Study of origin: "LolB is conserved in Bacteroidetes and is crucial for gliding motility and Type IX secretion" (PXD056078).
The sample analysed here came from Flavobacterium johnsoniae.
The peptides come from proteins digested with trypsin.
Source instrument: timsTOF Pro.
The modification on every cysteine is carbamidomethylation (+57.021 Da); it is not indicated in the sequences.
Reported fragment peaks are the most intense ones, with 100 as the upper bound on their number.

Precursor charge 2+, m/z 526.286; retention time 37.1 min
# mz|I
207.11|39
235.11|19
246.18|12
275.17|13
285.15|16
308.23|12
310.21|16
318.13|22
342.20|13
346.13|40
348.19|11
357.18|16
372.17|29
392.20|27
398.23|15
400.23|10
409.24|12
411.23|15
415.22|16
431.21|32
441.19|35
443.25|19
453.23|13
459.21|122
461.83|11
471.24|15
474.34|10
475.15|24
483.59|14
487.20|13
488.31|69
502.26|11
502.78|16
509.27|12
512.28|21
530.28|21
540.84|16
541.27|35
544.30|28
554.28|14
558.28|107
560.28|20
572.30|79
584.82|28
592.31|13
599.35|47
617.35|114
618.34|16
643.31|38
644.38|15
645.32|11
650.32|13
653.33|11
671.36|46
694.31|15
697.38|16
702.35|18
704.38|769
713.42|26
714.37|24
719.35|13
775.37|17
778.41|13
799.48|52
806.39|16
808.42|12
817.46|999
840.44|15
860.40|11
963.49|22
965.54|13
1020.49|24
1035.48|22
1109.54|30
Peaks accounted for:
m/z 246.18: y2 +VK
m/z 488.31: y4 +EL
m/z 617.35: y5 +E
m/z 704.38: y6 +S
m/z 817.46: y7 +L
m/z 409.24: y7 2+
m/z 235.11: b2 +SF
m/z 348.19: b3 +L
m/z 806.39: b7
m/z 599.35: y5-H2O
m/z 400.23: y7-H2O 2+
m/z 207.11: a2
m/z 342.20: internal-ELV
m/z 346.13: internal-SEE
m/z 372.17: internal-EEL
m/z 459.21: internal-LSEE
m/z 471.24: internal-EELV
Candidates: {"SFLSEELVK": "99%"}
Chemical formula: C48H78N10O16
Theoretical neutral mass: 1050.5597 Da
Share of listed intensity explained: 65%
Backbone bonds with an ion: 5 of 8
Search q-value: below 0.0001
Protein match: Restriction modification system DNA specificity domain protein (Fjoh_4394, A5FBL2)
Position in protein: 261-269
Observed mass: 1050.557 Da
Order not fixed by the main ion series: S1-F2, E6-L7, V8-K9